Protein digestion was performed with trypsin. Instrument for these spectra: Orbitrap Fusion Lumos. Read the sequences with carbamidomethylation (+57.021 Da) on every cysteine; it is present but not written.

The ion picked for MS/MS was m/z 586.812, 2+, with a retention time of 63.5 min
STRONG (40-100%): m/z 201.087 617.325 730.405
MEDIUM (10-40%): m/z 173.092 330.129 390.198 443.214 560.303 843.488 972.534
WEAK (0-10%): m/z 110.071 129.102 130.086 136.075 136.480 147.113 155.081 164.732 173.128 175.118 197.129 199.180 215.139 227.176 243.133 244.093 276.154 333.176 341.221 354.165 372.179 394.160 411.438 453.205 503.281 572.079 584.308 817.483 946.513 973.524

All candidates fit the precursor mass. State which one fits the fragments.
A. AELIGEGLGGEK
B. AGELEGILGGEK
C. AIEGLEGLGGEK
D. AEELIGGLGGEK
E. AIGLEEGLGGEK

The answer is D.

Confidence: 99%
What each peak is: y1-H2O (129.102); y1-NH3 (130.086); y1 (147.113); a2 (173.092); internal-LI-CO (199.180); b2 (201.087); internal-EL-CO (215.139); internal-LI (227.176); internal-EL (243.133); internal-GGE (244.093); y2 (276.154); b3 (330.129); y3 (333.176); internal-LIGG (341.221); internal-EEL-H2O (354.165); internal-EEL (372.179); y4 (390.198); b4 (443.214); y5 (503.281); y6 (560.303); y7 (617.325); y8 (730.405); y9 (843.488); y10 (972.534)